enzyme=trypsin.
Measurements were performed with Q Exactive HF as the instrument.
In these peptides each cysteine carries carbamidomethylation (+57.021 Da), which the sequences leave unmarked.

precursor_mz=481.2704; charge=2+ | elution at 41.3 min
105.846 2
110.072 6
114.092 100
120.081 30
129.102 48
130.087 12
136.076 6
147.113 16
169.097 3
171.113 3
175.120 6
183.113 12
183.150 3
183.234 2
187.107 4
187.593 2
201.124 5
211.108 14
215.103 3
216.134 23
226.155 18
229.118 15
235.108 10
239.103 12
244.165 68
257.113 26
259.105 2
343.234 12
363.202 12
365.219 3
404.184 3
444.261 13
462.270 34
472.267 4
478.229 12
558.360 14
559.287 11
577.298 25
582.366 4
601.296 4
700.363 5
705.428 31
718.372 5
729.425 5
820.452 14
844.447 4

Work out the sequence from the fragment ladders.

For precursor m/z 481.2704 and charge 2+: neutral mass 960.526 Da.

Start at 19.018 (water plus a proton) and follow the y series from the C-terminus:
y1 147.113: +128.095 = K
y2 244.165: +97.052 = P
y3 343.234: +99.069 = V
y5 558.360: +215.126 = tentatively K + S, order unknown
y6 705.428: +147.068 = F
y7 820.452: +115.024 = D
From the final y ion to the whole peptide (MH+): 141.08 = V with the terminal +42.01

b series read N-terminus first; origin at a proton (1.007):
b2 257.113: +256.106 = a mass that would fit Q + Q
b3 404.184: +147.071 = F
b? 718.372: +314.188 = tentatively K + W, order unknown
How far from the last b ion to MH+ minus water? 225.15 = tentatively K + P, order unknown

Together the steps give (+42.01)-VDF[215.126]VPK, with each open stretch written as its mass.

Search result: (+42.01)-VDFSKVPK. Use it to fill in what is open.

215.126 Da is SK, whose residues add up to 215.127.
Calculated mass 960.528 Da; observed 960.526 Da.

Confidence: high, 90%
What each peak is: a1 at 114.092, imm. F at 120.081, y1-18 at 129.102, y1-17 at 130.087, y1 at 147.113, int. SK at 216.134, y2-18 at 226.155, a2 at 229.118, int. FS at 235.108, b2-18 at 239.103, y2 at 244.165, b2 at 257.113, y3 at 343.234, int. FSK at 363.202, b3 at 404.184, int. FSKV at 462.270, precursor-18^2 at 472.267, int. DFSK at 478.229, y5 at 558.360, b5-18 at 601.296, b6-18 at 700.363, y6 at 705.428, b6 at 718.372, y7 at 820.452